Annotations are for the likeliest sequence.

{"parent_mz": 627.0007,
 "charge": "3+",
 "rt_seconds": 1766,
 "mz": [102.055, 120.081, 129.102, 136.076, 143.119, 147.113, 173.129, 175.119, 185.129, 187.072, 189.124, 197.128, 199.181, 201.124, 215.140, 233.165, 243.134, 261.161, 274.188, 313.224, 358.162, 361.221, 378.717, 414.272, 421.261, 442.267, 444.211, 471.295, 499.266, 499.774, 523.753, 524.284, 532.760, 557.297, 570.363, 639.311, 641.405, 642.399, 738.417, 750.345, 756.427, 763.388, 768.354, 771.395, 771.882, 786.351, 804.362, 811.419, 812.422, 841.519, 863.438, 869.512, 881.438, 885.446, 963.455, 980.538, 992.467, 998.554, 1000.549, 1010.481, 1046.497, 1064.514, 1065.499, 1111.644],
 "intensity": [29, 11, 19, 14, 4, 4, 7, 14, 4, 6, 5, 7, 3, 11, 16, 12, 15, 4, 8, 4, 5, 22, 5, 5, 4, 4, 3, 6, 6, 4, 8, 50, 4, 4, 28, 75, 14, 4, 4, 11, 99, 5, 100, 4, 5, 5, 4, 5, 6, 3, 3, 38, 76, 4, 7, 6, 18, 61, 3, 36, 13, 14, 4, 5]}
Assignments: y1 = 175.119; y2 = 274.188; y3 = 361.221; y4 = 524.284; y5 = 639.311; y6 = 768.354; y7 = 881.438; y8 = 1010.481; b3 = 313.224; b4 = 414.272; b5 = 471.295; b6 = 570.363; b7 = 641.405; b8 = 756.427; b8 2+ = 378.717; b9 = 869.512; b10 = 998.554; b11 = 1111.644; y6-H2O = 750.345; y8-H2O = 992.467; b8-H2O = 738.417; b10-H2O = 980.538; a9 = 841.519; internal AL = 185.129; internal AD = 187.072; internal LT-H2O = 197.128; internal LT = 215.140; internal IE = 243.134; internal DIE = 358.162; E immonium = 102.055; Y immonium = 136.076
ID: KALTGVADIELEDYSVR
Confidence: high
Not ruled out: none found
Molecular formula: C82H135N21O29
Theoretical neutral mass: 1877.9735 Da
Cleavages seen: 14 of 16
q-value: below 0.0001
Taxon: Methanococcus maripaludis
Measured neutral mass: 1877.980 Da

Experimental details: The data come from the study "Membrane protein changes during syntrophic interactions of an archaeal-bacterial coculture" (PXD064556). Species in the dataset: Nitratidesulfovibrio vulgaris str. Hildenborough and Methanococcus maripaludis S2. The sample: treatment: monoculture; material: whole cells; medium: CCMA medium, anaerobic, 37 °C; time: stationary phase. Enzyme used for proteolysis: trypsin. The instrument was Orbitrap Exploris 480, and the fragmentation method was HCD.